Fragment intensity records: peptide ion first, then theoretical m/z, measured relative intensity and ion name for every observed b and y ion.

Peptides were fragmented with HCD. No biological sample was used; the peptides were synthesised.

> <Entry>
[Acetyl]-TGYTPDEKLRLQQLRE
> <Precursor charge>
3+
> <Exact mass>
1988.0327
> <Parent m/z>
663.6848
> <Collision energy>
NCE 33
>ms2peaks
364.15;100 b3
417.25;10 y3
465.20;80 b4
471.78;20 y7++
528.32;40 y8++
545.30;10 y4
592.37;130 y9++
656.89;330 y10++
673.36;20 y5
714.40;140 y11++
762.93;999 y12++
786.45;20 y6
813.45;300 y13++
894.98;50 y14++
923.49;140 y15++

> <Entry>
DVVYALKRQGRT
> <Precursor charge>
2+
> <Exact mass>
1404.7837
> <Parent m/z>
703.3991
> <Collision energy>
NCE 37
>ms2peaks
215.10;999 b2
276.17;30 y2
314.17;579 b3
333.19;40 y3
429.77;50 y7++
461.25;140 y4
465.29;70 y8++
477.23;130 b4
537.31;70 b9++
546.82;100 y9++
548.27;90 b5
596.35;130 y10++
617.35;40 y5
643.87;350 b11++
645.89;639 y11++
745.44;30 y6
858.53;50 y7
929.56;70 y8
945.55;40 b8
1073.61;40 b9
1092.63;50 y9
1130.63;100 b10

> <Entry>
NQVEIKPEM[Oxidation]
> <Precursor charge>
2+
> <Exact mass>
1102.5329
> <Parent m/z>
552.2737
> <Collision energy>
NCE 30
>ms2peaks
166.05;80 y1
243.11;999 b2
295.10;30 y2
342.18;240 b3
392.15;849 y3
431.22;30 y7++
471.22;100 b4
495.25;30 y8++
520.24;400 y4
584.30;30 b5
633.33;280 y5
762.37;699 y6
861.44;689 y7

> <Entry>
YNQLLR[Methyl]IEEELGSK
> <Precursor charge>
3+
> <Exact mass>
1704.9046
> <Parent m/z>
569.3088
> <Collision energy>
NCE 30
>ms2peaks
147.11;50 y1
234.14;70 y2
278.11;170 b2
291.17;110 y3
404.25;110 y4
406.17;70 b3
519.26;20 b4
533.29;50 y5
537.79;220 y9++
594.34;509 y10++
650.88;539 y11++
662.34;80 y6
714.91;999 y12++
771.93;789 y13++
791.38;60 y7
904.46;50 y8

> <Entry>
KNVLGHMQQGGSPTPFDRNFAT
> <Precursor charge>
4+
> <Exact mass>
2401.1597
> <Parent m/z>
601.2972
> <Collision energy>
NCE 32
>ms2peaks
120.07;390 y1
191.10;60 y2
217.13;50 b6+++
243.15;20 b2
325.19;70 b6++
342.21;50 b3
365.19;20 b10+++
390.71;20 b7++
413.21;20 b12+++
454.74;90 b8++
455.30;50 b4
479.24;50 b14+++
484.24;360 y8++
512.32;20 b5
518.77;120 b9++
547.28;90 b10++
575.79;200 b11++
608.32;50 y5
619.31;999 b12++
649.38;80 b6
667.84;30 b13++
689.01;90 b19+++
718.36;180 b14++
723.34;150 y6
738.03;50 b20+++
761.71;20 b21+++
780.42;60 b7
870.41;150 y7
908.48;60 b8
967.46;470 y8
1033.01;10 b19++
1036.54;20 b9
1093.56;10 b10
1150.58;20 b11
1237.61;40 b12

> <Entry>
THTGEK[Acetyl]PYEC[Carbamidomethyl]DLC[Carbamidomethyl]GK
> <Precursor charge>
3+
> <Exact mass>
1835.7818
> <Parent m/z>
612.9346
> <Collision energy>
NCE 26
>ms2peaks
204.13;110 y2
239.11;100 b2
340.16;20 b3
348.67;300 b6++
364.16;150 y3
376.66;60 y6++
397.20;190 b7++
441.18;30 y7++
477.25;110 y4
478.73;110 b8++
526.23;130 b5
543.25;500 b9++
571.24;729 y9++
592.28;120 y5
656.29;40 y10++
696.33;999 b6
737.32;20 b12++
752.31;639 y6
793.38;30 b7
881.35;589 y7
956.45;140 b8
1044.41;210 y8
1085.49;20 b9
1141.47;480 y9